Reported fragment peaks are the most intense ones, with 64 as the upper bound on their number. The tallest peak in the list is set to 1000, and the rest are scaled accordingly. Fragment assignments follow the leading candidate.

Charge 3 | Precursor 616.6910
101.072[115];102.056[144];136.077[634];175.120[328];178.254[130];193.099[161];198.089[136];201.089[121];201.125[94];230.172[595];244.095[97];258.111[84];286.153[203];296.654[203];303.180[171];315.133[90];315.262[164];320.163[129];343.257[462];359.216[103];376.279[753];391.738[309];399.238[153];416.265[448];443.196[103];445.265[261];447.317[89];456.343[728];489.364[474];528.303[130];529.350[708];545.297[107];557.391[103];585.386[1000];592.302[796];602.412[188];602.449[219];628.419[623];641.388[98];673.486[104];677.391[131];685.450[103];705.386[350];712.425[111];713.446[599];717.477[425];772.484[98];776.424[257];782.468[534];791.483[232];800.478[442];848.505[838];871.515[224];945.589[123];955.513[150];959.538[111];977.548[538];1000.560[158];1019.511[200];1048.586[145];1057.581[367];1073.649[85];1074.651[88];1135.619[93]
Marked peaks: b3 (585.386), y7 (848.505), b2 (456.343), y4 (529.350), Y immonium (136.077), y5 (628.419), b4 (713.446), intact tag (230.172), y8 (977.548), b5-H2O (782.468), b1 (343.257), y3 (416.265), b5 (800.478), b8 (1057.581), y1 (175.120), y6 (791.483), b6 (871.515), y2-NH3 (286.153), y2 (303.180), a1 (315.262), b7 (1000.560), y3-NH3 (399.238), y9 (1048.586), E immonium (102.056), internal GYV (320.163), internal AE (201.089), Q immonium (101.072), y8-H2O (959.538), a4 (685.450), a3 (557.391), a5 (772.484), y10 (1135.619), internal EQ (258.111)
Peptide candidates:
1. [+229.1629]-ILEQSAEGYVILQR (0.99)
Mods: a TMT 6/10/11-plex tag on the N-terminus | Chemical formula: C80[13C]4H139N20[15N]O25 | Mass error: +8.4 ppm | Explained intensity: 63% | Backbone bonds with an ion: 13 of 13 | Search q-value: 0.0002 | Protein match: Transcriptional regulator CtsR (Dhaf_0386, B8G1T0) | Residues: 15-28

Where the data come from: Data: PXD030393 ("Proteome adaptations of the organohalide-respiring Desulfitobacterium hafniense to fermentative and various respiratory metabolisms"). Derived from Desulfitobacterium hafniense DCB-2. Conditions of this sample: strain: DCB-2; material: cells; extract: OFF-Gel peptide fraction; fraction: 02. Digested with trypsin. Recorded with HCD fragmentation (instrument: Orbitrap Fusion Lumos).